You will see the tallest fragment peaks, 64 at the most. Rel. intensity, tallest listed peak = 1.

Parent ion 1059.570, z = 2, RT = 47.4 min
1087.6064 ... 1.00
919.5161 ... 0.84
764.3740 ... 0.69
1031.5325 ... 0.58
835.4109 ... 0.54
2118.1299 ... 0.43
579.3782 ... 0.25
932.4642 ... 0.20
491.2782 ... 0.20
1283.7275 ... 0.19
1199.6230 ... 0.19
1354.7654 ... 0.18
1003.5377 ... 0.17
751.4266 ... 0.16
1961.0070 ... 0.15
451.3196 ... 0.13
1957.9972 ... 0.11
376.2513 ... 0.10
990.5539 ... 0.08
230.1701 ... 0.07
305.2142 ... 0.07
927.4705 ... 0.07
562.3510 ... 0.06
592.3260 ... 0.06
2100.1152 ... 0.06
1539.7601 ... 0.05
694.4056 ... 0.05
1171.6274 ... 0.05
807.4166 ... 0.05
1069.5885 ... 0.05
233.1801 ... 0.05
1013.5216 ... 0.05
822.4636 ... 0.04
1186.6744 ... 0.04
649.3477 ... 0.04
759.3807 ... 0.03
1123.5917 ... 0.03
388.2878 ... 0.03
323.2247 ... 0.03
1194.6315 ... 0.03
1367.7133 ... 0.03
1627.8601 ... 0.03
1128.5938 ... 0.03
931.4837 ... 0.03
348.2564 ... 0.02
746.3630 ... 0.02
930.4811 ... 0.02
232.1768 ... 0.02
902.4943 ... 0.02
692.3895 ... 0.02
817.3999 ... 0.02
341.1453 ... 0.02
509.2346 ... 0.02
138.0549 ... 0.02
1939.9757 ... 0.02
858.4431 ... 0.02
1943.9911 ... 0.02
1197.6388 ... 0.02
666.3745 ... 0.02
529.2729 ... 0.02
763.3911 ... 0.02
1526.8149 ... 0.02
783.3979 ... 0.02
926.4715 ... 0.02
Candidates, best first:
* (+304.21)-ADTGDAPVPAPAGDQK(+304.21), probability 99%
Modified residues: a TMTpro tag on the N-terminus and a TMTpro tag on K16 | Formula: C79[13C]14H150N20[15N]4O31 | Monoisotopic mass: 2117.1250 Da | Explained intensity: 88% | Cleavages seen: 15 of 15 | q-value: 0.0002 | Source protein: Nucleobindin-1 (Nucb1, Q63083) | Observed mass: 2117.125 Da
Interpreted peaks: 305.2142 is whole tag, 341.1453 is int GDAP, 348.2564 is a1, 376.2513 is b1, 451.3196 is y1, 491.2782 is b2, 509.2346 is int PAPAGD, 562.3510 is y2-NH3, 579.3782 is y2, 592.3260 is b3, 649.3477 is b4, 694.4056 is y3, 746.3630 is b5-H2O, 751.4266 is y4, 764.3740 is b5, 807.4166 is a6, 817.3999 is b6-H2O, 822.4636 is y5, 835.4109 is b6, 902.4943 is y6-NH3, 919.5161 is y6, 932.4642 is b7, 990.5539 is y7, 1003.5377 is a8, 1013.5216 is b8-H2O, 1031.5325 is b8, 1069.5885 is y8-H2O, 1087.6064 is y8, 1128.5938 is b9, 1171.6274 is a10, 1186.6744 is y9, 1199.6230 is b10, 1283.7275 is y10, 1354.7654 is y11, 1367.7133 is b12, 1526.8149 is y13, 1539.7601 is b14, 1627.8601 is y14, 2118.1299 is precursor

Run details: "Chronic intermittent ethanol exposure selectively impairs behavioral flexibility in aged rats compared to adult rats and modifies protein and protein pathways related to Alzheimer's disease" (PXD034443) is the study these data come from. The sample is from Rattus norvegicus. Recorded for this sample: material: hippocampus; time: aged (70 weeks old at start); tmt mix: ethanol gavage and water gavage rats; fraction: 14. The peptides result from digestion with trypsin. Source instrument: Q Exactive HF.